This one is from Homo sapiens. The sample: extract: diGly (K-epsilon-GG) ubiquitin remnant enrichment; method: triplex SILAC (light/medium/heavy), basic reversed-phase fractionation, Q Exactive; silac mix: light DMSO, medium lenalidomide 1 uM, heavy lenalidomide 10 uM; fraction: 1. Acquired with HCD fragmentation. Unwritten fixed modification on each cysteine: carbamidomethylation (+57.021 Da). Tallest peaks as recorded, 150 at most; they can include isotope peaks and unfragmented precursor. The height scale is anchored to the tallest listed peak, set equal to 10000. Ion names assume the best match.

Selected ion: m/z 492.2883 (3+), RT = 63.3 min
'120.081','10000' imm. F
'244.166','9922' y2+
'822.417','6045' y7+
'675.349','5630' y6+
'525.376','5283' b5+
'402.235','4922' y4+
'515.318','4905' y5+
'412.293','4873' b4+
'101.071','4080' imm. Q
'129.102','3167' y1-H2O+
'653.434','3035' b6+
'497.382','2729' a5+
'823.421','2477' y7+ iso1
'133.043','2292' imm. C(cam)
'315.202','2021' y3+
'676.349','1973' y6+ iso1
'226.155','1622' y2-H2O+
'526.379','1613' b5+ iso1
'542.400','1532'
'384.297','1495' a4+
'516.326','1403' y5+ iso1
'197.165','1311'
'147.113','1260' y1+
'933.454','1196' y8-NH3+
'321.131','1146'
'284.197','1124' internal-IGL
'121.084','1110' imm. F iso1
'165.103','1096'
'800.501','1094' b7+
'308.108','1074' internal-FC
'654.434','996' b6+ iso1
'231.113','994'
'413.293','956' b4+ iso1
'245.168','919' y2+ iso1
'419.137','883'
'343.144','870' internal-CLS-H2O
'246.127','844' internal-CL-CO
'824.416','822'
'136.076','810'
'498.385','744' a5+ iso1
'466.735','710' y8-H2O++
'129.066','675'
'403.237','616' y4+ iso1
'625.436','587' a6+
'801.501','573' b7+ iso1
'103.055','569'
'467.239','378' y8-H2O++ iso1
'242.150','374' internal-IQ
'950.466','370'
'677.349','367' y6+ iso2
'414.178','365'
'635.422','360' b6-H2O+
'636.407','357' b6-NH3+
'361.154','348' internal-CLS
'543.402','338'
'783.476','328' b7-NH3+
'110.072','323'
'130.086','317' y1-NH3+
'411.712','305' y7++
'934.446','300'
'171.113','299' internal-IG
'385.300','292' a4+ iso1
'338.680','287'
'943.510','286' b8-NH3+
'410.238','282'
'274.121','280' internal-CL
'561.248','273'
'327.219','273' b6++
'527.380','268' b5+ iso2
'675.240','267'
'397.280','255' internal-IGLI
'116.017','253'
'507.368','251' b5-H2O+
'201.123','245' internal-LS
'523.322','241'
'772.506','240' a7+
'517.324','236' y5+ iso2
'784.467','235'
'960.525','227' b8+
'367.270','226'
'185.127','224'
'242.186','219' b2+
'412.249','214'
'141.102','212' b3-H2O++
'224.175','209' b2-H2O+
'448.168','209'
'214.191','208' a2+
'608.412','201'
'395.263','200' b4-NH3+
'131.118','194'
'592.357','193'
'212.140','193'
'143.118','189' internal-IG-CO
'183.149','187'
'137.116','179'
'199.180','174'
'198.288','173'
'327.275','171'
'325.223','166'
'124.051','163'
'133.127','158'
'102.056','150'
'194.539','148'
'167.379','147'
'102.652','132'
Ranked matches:
* KIGLIQFCLSAPK - 0.99
Theoretical neutral mass: 1473.8378 Da; Precursor mass error: +3.6 ppm; Share of listed intensity explained: 86%; Species: Homo sapiens; Observed mass: 1473.843 Da; Order taken from the database: K1-I2, G3-L4